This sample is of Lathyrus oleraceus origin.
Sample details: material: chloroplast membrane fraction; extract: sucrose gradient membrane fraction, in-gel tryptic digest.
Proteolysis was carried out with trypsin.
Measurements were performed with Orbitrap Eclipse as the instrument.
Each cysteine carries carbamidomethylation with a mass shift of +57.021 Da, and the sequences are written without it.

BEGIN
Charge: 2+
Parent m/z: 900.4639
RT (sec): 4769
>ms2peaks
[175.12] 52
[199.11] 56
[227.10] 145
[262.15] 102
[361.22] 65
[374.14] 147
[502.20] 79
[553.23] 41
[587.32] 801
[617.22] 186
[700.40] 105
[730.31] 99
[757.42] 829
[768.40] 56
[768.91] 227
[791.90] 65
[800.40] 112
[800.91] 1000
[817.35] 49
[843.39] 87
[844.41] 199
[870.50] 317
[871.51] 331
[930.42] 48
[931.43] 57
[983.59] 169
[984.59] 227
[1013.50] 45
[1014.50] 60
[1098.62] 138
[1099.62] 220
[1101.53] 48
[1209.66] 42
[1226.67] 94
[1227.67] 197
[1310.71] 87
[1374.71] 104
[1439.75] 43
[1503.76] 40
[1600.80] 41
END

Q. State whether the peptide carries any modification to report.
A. Yes, the peptide is modified: oxidation on M5.

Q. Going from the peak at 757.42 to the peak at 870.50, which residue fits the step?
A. Observed 113.08, residue mass 113.08, matched to leucine or isoleucine (L/I).

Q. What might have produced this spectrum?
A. ISPEM[+15.9949]QDLIGLPEVSR
Reliability: confident, 99%

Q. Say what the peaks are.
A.
175.12 y1
262.15 y2
361.22 y3
587.32 y5
700.40 y6
757.42 y7
870.50 y8
983.59 y9
1098.62 y10
1226.67 y11
800.40 y14++
930.42 b8
768.40 y14-CH4SO++
199.11 PE-CO internal
227.10 PE internal
374.14 PEM[+15.9949] internal
502.20 PEM[+15.9949]Q internal
617.22 PEM[+15.9949]QD internal
730.31 PEM[+15.9949]QDL internal
871.51 y8 13C
931.43 b8 13C

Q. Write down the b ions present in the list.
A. b8.

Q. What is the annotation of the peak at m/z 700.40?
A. m/z: 700.40 | Ion: y6 | Description: the last 6 residues (LPEVSR), charge 1+

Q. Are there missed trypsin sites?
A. No missed cleavages.

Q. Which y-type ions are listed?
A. y1, y2, y3, y5, y6, y7, y8, y9, y10, y11 and y14.